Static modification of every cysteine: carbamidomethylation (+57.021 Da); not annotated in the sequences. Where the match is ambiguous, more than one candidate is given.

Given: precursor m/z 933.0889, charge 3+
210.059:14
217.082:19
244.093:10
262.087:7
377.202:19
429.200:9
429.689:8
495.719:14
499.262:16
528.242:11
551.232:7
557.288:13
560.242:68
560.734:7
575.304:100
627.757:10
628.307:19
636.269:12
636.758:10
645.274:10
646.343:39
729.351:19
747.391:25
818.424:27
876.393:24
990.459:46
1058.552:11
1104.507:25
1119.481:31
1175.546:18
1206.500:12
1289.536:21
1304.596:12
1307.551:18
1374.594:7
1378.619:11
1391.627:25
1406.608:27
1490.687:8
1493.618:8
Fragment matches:
* 377.202 = y3
* 575.304 = y5
* 646.343 = y6
* 747.391 = y7
* 818.424 = y8
* 990.459 = y10
* 1104.507 = y11
* 1175.546 = y12
* 1304.596 = y13
* 1391.627 = y14
* 1490.687 = y15
* 499.262 = b4
* 628.307 = b5
* 729.351 = b6
* 876.393 = b7
* 495.719 = b8++
* 1119.481 = b9
* 560.242 = b9++
* 1206.500 = b10
* 1307.551 = b11
* 1406.608 = b12
* 557.288 = y5-H2O
* 1374.594 = y14-NH3
* 429.689 = b7-H2O++
* 551.232 = b9-H2O++
* 1289.536 = b11-H2O
* 645.274 = b11-H2O++
* 1378.619 = a12
* 217.082 = internal ES
* 244.093 = internal NE
* 262.087 = internal M[Oxidation]N
* 429.200 = internal PTTE
Sequence: RNLDETM[Oxidation]NESTVSEANGDATAPTTEK
Estimated confidence: 99%
Modified residues: oxidation on M7; Molecular formula: C110H181N33O50S; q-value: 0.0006; Organism: Caenorhabditis elegans; Observed mass: 2796.245 Da; Stretches of unproven order: R1-D4, G17-D18, P22-T23, T24-K26

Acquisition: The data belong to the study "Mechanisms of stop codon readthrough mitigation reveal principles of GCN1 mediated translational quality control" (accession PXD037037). Species in the dataset: Caenorhabditis elegans and Homo sapiens. Proteins were digested with trypsin. These are HCD spectra acquired on Q Exactive HF.